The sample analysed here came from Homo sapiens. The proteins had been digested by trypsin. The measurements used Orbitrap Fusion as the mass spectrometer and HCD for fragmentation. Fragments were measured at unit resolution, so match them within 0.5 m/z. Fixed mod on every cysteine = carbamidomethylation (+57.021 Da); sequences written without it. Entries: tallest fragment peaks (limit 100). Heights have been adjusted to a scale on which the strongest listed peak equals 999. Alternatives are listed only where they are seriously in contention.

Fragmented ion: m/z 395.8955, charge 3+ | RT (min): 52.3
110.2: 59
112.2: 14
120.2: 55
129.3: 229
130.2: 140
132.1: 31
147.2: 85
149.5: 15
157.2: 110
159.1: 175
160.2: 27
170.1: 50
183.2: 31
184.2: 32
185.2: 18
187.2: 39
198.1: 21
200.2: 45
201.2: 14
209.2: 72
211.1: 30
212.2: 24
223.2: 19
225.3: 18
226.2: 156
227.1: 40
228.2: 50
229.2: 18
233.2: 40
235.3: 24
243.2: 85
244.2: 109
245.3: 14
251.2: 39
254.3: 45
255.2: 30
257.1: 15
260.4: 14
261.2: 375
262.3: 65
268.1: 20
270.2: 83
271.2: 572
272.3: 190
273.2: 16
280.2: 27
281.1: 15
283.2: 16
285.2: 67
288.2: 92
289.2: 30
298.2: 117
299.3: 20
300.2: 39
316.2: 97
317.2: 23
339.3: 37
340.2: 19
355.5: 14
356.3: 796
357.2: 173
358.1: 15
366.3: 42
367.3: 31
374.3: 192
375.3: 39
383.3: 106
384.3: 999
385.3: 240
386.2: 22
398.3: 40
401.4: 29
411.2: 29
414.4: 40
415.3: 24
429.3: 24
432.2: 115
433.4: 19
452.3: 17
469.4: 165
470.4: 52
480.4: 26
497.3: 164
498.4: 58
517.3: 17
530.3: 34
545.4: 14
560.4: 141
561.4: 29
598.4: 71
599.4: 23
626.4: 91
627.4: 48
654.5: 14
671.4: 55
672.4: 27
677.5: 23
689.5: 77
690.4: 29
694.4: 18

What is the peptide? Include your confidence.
{"RNLIEWLNK": "99%"}

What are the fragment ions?
147.2: y1, 159.1: Imm-W, 243.2: a2 or y2-H2O, 244.2: y2-NH3, 261.2: y2, 271.2: b2, 356.3: a3 or y3-H2O, 366.3: b3-H2O, 374.3: y3, 375.3: y3 iso1, 384.3: b3, 385.3: b3 iso1, 497.3: b4, 498.4: b4 iso1, 560.4: y4, 561.4: y4 iso1, 626.4: b5, 627.4: b5 iso1, 689.5: y5, 690.4: y5 iso1